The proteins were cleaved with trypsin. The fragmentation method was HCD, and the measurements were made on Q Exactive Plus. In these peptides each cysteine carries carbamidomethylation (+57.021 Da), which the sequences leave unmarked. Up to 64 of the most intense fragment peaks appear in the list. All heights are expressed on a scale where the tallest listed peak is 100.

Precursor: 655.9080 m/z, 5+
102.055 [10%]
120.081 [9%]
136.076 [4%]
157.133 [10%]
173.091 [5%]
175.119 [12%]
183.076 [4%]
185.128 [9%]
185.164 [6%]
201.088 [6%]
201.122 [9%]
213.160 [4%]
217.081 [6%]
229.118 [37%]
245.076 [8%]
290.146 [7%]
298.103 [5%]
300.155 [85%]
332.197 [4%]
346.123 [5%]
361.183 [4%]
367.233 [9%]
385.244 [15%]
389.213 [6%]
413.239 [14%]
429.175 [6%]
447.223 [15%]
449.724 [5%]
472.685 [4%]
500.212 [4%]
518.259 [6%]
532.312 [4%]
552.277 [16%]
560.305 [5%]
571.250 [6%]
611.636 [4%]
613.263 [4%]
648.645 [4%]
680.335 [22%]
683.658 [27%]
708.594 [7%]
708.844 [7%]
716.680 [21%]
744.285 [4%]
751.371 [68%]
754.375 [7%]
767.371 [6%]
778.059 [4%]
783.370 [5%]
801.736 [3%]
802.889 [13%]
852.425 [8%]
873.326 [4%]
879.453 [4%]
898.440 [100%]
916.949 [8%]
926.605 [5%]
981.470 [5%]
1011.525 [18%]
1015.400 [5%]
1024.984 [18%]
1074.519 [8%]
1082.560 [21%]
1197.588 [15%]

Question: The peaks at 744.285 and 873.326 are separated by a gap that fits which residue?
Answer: Between the peaks lies a gap of 129.041, matching glutamate (E), for which the residue mass is 129.043.

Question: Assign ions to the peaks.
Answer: 102.055 (a1), 173.091 (a2), 175.119 (y1), 183.076 (b2-H2O), 201.088 (b2), 298.103 (b3-H2O), 300.155 (internal-EVA), 346.123 (internal-SEE), 361.183 (y3), 413.239 (internal-EIVA), 571.250 (internal-PMAEAA), 611.636 (y16 3+), 613.263 (y5), 683.658 (y18 3+), 716.680 (y19 3+), 744.285 (b7), 754.375 (y20 3+), 767.371 (y13 2+), 778.059 (y21 3+), 783.370 (y7), 801.736 (y22 3+), 802.889 (y14 2+), 852.425 (y15 2+), 873.326 (b8), 916.949 (y16 2+), 981.470 (y17 2+), 1015.400 (b10), 1024.984 (y18 2+), 1074.519 (y19 2+)

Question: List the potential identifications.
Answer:
* EADEPMAEAAIVSEEVANEKHEIVAHDEGR (confidence 99%)

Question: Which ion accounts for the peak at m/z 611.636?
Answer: The ion at m/z 611.636 is y16 3+, corresponding to the last 16 residues (EVANEKHEIVAHDEGR), charge 3+.